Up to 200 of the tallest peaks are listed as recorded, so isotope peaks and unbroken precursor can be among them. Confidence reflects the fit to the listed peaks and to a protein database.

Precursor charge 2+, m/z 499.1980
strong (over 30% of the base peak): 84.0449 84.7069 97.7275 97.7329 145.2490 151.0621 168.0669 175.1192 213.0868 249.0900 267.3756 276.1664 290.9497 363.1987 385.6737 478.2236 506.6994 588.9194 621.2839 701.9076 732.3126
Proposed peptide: EENM(+15.99)DTSR (confidence 90%)
Modifications: oxidation on M4 | Calculated monoisotopic mass: 996.3818 Da | Error: -0.4 ppm | Intensity explained: 21% | Protein match: Protein zer-1 homolog (Zer1, Q80ZJ6) | Location: 772-779 | Protein's organism: Mus musculus
Matched peaks:
84.0449  imm E-H2O
175.1192  y1
363.1987  y3
478.2236  y4

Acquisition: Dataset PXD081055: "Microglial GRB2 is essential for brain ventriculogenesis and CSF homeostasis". The sample derives from Mus musculus. Sample details: material: whole brain; genotype: microglia-specific Grb2 knockout (Cx3cr1-Cre Grb2 fl/fl); health: hydrocephalus. Protein digestion was performed with trypsin. Measured on Q Exactive Plus (HCD).